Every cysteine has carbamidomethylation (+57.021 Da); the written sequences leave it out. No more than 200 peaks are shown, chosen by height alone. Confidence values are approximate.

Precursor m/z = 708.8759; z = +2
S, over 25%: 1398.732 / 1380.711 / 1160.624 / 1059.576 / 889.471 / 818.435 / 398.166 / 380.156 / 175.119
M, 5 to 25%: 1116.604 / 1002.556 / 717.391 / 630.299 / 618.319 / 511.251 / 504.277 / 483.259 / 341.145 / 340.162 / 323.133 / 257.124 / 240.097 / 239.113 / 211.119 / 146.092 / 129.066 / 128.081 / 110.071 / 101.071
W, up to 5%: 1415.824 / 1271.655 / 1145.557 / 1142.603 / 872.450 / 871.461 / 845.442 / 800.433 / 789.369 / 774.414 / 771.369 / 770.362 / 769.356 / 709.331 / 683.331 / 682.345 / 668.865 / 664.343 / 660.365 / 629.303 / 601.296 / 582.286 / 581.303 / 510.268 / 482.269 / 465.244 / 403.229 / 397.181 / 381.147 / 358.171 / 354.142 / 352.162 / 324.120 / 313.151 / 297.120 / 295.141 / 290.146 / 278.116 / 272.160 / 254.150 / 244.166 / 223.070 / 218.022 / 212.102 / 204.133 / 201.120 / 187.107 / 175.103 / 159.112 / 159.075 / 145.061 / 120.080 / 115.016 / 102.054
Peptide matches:
* QQTGLATVNTLDR, very high
Modifications: none | Share of listed intensity explained: 63% | Bond coverage: 11 of 12 | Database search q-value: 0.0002 | Observed mass: 1415.737 Da | Stretches of unproven order: none
Fragment assignments:
y8: 889.471
y11: 1160.624
y7: 818.435
y10: 1059.576
b4-NH3: 398.166
y1: 175.119
y5: 618.319
y6: 717.391
b2-NH3: 240.097
b2-H2O: 239.113
y9: 1002.556
b2: 257.124
b3-NH3: 341.145
b5-NH3: 511.251
b3-H2O: 340.162
a1: 101.071
y4: 504.277
y2: 290.146
b6-H2O: 581.303
y8-NH3: 872.450
b4-H2O: 397.181
y5-NH3: 601.296
y8-H2O: 871.461
b5-H2O: 510.268
b7-H2O: 682.345
b7-NH3: 683.331
b6-NH3: 582.286
b3: 358.171
y3: 403.229
int. TGL: 272.160
int. TGL-H2O: 254.150
int. TG: 159.075
y12-NH3: 1271.655

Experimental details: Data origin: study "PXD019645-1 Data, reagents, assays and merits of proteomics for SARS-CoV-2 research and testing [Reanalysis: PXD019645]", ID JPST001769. Protease for the digest: trypsin. Recorded on Orbitrap Fusion Lumos.